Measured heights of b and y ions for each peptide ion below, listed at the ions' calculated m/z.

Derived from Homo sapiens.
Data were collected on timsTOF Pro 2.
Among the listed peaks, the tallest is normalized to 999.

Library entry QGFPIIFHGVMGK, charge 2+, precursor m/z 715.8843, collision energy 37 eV
#1 333.156,999 [b(3)]
#2 335.175,407 [y(3)]
#3 430.208,221 [b(4)]
#4 434.243,637 [y(4)]
#5 491.265,362 [y(5)]
#6 543.293,177 [b(5)]
#7 628.324,407 [y(6)]
#8 656.377,442 [b(6)]
#9 775.392,769 [y(7)]
#10 888.476,424 [y(8)]
#11 940.504,212 [b(8)]
#12 1001.560,203 [y(9)]
#13 1098.613,725 [y(10)]

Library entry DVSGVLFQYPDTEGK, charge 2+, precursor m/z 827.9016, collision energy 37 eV
#1 204.134,621 [y(2)]
#2 215.103,307 [b(2)]
#3 302.135,338 [b(3)]
#4 333.177,448 [y(3)]
#5 359.156,999 [b(4)]
#6 434.225,370 [y(4)]
#7 458.225,606 [b(5)]
#8 549.251,260 [y(5)]
#9 571.309,850 [b(6)]
#10 646.304,716 [y(6)]
#11 718.377,464 [b(7)]
#12 809.368,582 [y(7)]
#13 846.436,488 [b(8)]
#14 937.426,543 [y(8)]
#15 1009.499,189 [b(9)]
#16 1084.495,401 [y(9)]
#17 1197.579,87 [y(10)]
#18 1353.668,94 [y(12)]

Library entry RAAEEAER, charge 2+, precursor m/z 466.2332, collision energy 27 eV
#1 299.183,671 [b(3)]
#2 375.199,388 [y(3)]
#3 428.225,656 [b(4)]
#4 504.241,179 [y(4)]
#5 557.268,865 [b(5)]
#6 628.305,954 [b(6)]
#7 633.284,149 [y(5)]
#8 704.321,373 [y(6)]
#9 757.348,999 [b(7)]
#10 775.358,879 [y(7)]

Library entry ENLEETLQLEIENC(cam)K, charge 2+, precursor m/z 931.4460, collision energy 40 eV
#1 244.093,999 [b(2)]
#2 486.219,517 [b(4)]
#3 615.262,632 [b(5)]
#4 1247.630,379 [y(10)]
#5 1376.673,712 [y(11)]

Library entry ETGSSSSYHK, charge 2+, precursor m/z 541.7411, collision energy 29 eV
#1 231.098,515 [b(2)]
#2 284.172,484 [y(2)]
#3 375.151,252 [b(4)]
#4 447.235,383 [y(3)]
#5 534.267,394 [y(4)]
#6 621.299,242 [y(5)]
#7 708.331,454 [y(6)]
#8 795.363,101 [y(7)]
#9 852.385,999 [y(8)]
#10 953.432,232 [y(9)]

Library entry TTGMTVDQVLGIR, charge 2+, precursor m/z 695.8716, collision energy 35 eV
#1 260.124,510 [b(3)]
#2 345.224,469 [y(3)]
#3 391.165,938 [b(4)]
#4 458.309,836 [y(4)]
#5 492.212,816 [b(5)]
#6 557.377,877 [y(5)]
#7 591.281,510 [b(6)]
#8 685.436,938 [y(6)]
#9 800.462,204 [y(7)]
#10 899.531,999 [y(8)]
#11 933.435,938 [b(9)]
#12 1000.579,754 [y(9)]
#13 1188.641,449 [y(11)]

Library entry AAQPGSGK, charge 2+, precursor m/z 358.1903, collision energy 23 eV
#1 204.134,96 [y(2)]
#2 291.166,202 [y(3)]
#3 348.188,223 [y(4)]
#4 445.241,999 [y(5)]
#5 512.246,145 [b(6)]
#6 573.299,39 [y(6)]
#7 644.336,120 [y(7)]

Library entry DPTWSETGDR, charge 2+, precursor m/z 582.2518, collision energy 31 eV
#1 213.087,703 [b(2)]
#2 290.146,489 [y(2)]
#3 314.135,887 [b(3)]
#4 347.167,398 [y(3)]
#5 448.215,591 [y(4)]
#6 500.214,673 [b(4)]
#7 577.258,887 [y(5)]
#8 587.246,306 [b(5)]
#9 664.290,999 [y(6)]
#10 850.369,479 [y(7)]
#11 874.358,459 [b(8)]
#12 951.417,622 [y(8)]
#13 1048.469,418 [y(9)]

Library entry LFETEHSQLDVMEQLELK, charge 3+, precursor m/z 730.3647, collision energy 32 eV
#1 261.160,265 [b(2)]
#2 389.239,120 [y(3)]
#3 390.202,289 [b(3)]
#4 422.695,614 [b(7)++]
#5 445.736,578 [y(7)++]
#6 486.725,770 [b(8)++]
#7 491.250,169 [b(4)]
#8 495.270,855 [y(8)++]
#9 502.324,361 [y(4)]
#10 543.267,638 [b(9)++]
#11 600.780,626 [b(10)++]
#12 630.382,638 [y(5)]
#13 650.314,999 [b(11)++]
#14 673.355,806 [y(11)++]
#15 715.835,361 [b(12)++]
#16 716.871,120 [y(12)++]
#17 757.352,144 [b(6)]
#18 759.425,650 [y(6)]
#19 780.356,662 [b(13)++]
#20 785.401,614 [y(13)++]
#21 844.384,385 [b(7)]
#22 844.385,313 [b(14)++]
#23 890.465,265 [y(7)]
#24 900.446,313 [y(15)++]
#25 900.927,578 [b(15)++]
#26 964.967,518 [y(16)++]
#27 965.449,289 [b(16)++]
#28 972.442,518 [b(8)]
#29 989.534,301 [y(8)]
#30 1038.501,445 [y(17)++]
#31 1085.526,277 [b(9)]
#32 1104.561,325 [y(9)]
#33 1200.553,120 [b(10)]

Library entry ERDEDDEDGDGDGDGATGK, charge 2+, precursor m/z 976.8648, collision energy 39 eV
#1 433.241,543 [y(5)]
#2 605.289,261 [y(7)]
#3 645.247,608 [b(5)]
#4 760.274,456 [b(6)]
#5 777.337,999 [y(9)]
#6 889.317,912 [b(7)]
#7 1004.344,304 [b(8)]
#8 1061.365,543 [b(9)]
#9 1176.392,282 [b(10)]
#10 1348.441,543 [b(12)]

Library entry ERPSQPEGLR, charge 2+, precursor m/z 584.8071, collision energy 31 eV
#1 286.151,549 [b(2)]
#2 288.203,237 [y(2)]
#3 345.224,543 [y(3)]
#4 470.236,381 [b(4)]
#5 474.267,150 [y(4)]
#6 571.320,537 [y(5)]
#7 598.294,443 [b(5)]
#8 695.347,306 [b(6)]
#9 699.378,312 [y(6)]
#10 786.410,69 [y(7)]
#11 824.390,718 [b(7)]
#12 881.411,69 [b(8)]
#13 883.463,999 [y(8)]
#14 994.495,69 [b(9)]

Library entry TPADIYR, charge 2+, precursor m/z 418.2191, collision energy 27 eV
#1 270.145,64 [b(3)]
#2 338.182,95 [y(2)]
#3 385.172,64 [b(4)]
#4 451.266,347 [y(3)]
#5 566.293,514 [y(4)]
#6 637.330,999 [y(5)]
#7 734.383,361 [y(6)]